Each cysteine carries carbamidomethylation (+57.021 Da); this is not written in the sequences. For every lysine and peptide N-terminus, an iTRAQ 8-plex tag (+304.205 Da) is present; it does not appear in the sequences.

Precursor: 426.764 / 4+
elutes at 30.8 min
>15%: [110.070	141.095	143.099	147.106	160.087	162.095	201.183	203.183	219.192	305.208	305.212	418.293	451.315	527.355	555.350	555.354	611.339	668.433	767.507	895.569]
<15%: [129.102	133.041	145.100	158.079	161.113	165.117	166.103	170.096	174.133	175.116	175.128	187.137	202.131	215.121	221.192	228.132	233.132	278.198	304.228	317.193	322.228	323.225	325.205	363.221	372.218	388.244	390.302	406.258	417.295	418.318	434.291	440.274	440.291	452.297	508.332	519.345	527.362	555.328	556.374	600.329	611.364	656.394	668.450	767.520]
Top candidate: LHIVQVVCK
Estimated confidence: 99%
Modified residues: only the fixed ones
Molecular formula: C63[13C]14H134N20[15N]2O18S
Monoisotopic mass: 1703.0378 Da
Bond coverage: 7 of 8
From protein: Chloride intracellular channel protein 1 (Clic1, Q9Z1Q5)
Position in protein: 184-192
Assignments: 418.293 b1; 110.070 Imm-H; 555.354 b2; 611.339 y2; 668.433 b3; 895.569 b5; 305.212 whole tag; 451.315 y1; 767.507 b4; 390.302 a1; 133.041 Imm-C(cam); 527.362 a2; 434.291 y1-NH3

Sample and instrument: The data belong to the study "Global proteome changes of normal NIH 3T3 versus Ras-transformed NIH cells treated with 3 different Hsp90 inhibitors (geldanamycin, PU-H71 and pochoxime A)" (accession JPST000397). In terms of species, the sample is from Mus musculus. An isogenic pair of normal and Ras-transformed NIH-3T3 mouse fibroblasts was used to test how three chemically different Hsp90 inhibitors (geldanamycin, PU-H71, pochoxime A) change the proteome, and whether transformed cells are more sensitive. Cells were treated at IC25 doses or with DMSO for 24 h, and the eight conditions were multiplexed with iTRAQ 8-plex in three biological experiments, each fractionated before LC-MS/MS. Sample details: material: cultured fibroblast cells; time: 24 h treatment; medium: DMEM with 10% fetal bovine serum; mixed in run: normal NIH-3T3 and Ras-transformed NIH-3T3 cells treated with vehicle (DMSO), geldanamycin, PU-H71 or pochoxime A. Digestion was done with trypsin. Recorded on TripleTOF 5600.